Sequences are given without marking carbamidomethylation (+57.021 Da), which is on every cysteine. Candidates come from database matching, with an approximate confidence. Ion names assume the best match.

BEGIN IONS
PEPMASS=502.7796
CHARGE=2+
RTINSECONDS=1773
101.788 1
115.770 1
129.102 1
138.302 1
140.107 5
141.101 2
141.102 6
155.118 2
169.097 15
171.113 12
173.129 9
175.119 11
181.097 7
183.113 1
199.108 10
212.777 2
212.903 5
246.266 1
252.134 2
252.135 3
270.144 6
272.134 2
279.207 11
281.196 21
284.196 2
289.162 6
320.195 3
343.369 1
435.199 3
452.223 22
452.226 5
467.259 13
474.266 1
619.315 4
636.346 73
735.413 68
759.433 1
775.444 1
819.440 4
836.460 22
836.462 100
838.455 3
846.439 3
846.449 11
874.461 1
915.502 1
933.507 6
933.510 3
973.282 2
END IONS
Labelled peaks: 141.102 a2+, 169.097 b2+, 171.113 int(PT-CO), 175.119 y1+, 181.097 int(PT-H2O), 199.108 int(PT), 252.134 b3-H2O+, 270.144 b3+, 272.134 y2-NH3+, 284.196 int(VK(+56.03)), 289.162 y2+, 435.199 y3-NH3+, 452.226 y3+, 467.259 y7++, 619.315 y4-NH3+, 636.346 y4+, 735.413 y5+, 819.440 y6-NH3+, 836.462 y6+, 915.502 y7-H2O+, 933.510 y7+
Hits:
* APTVK(+56.03)YNR	90%
Explained intensity: 71%
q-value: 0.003
Observed mass: 1003.545 Da

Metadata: The biological material was derived from Saccharomyces cerevisiae. Proteins were digested with trypsin. Acquisition was done on Q Exactive HF.